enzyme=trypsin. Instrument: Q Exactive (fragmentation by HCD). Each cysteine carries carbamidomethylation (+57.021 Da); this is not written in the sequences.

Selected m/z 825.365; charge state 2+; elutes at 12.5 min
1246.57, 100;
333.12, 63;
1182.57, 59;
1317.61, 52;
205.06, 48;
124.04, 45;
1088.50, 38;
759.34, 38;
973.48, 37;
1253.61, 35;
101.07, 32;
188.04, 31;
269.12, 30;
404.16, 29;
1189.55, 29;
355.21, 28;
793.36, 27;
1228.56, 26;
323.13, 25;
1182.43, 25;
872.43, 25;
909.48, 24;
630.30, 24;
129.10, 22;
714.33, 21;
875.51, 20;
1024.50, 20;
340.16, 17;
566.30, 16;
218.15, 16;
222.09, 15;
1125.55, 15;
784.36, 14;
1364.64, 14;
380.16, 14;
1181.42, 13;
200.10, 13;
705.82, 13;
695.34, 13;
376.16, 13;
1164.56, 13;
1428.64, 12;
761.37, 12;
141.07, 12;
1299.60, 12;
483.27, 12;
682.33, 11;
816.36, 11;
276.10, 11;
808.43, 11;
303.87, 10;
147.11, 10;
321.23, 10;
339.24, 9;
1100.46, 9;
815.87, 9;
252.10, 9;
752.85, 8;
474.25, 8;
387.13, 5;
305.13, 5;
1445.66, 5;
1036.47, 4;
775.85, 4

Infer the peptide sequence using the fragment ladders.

Given a precursor m/z of 825.365 and a charge of 2+, the neutral mass equals 1648.715 Da.

y ladder as read from the C-terminus, with water plus a proton (19.018) as the base:
y1 147.11: +128.09 = K
y2 218.15: +71.04 = A
y3 355.21: +137.06 = H
y4 483.27: +128.06 = Q
y5 630.30: +147.03 = M(+15.99)
y6 759.34: +129.04 = E
y7 872.43: +113.09 = L/I
y8 973.48: +101.05 = T
y9 1088.50: +115.02 = D
y10 1189.55: +101.05 = T
y11 1246.57: +57.02 = G
y12 1317.61: +71.04 = A
y13 1445.66: +128.05 = Q
From the last y ion up to MH+: 204.06 = tentatively G + M(+15.99), order unknown

From a start of one proton (1.007), the b ions read from the N-terminal end:
b2 205.06: +204.05 = tentatively G + M(+15.99), order unknown
b3 333.12: +128.06 = Q
b4 404.16: +71.04 = A

These singly charged ions give only part of the sequence: [204.05]QAGTDTLEM[Oxidation]QHAK. L stands for leucine or isoleucine, which have the same mass.

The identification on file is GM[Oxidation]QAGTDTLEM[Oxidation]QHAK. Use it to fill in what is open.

Gap 204.05 -> GM[Oxidation] (204.057)
Whole peptide: calculated 1648.719 Da, measured 1648.715.

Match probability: 0.99
Marked peaks: 101.07 [immonium Q], 129.10 [y1-H2O], 141.07 [b2-CH4SO], 147.11 [y1], 200.10 [QA internal], 205.06 [b2], 218.15 [y2], 269.12 [b3-CH4SO], 276.10 [M[Oxidation]Q internal], 305.13 [a3], 333.12 [b3], 340.16 [b4-CH4SO], 355.21 [y3], 376.16 [a4], 387.13 [b4-NH3], 404.16 [b4], 483.27 [y4], 566.30 [y5-CH4SO], 630.30 [y5], 695.34 [y6-CH4SO], 714.33 [y13-H2O(2+)], 759.34 [y6], 793.36 [p-CH4SO(2+)], 808.43 [y7-CH4SO], 816.36 [p-H2O(2+)], 872.43 [y7], 909.48 [y8-CH4SO], 973.48 [y8], 1024.50 [y9-CH4SO], 1088.50 [y9], 1125.55 [y10-CH4SO], 1182.57 [y11-CH4SO], 1189.55 [y10], 1228.56 [y11-H2O], 1246.57 [y11], 1253.61 [y12-CH4SO], 1299.60 [y12-H2O], 1317.61 [y12], 1428.64 [y13-NH3], 1445.66 [y13]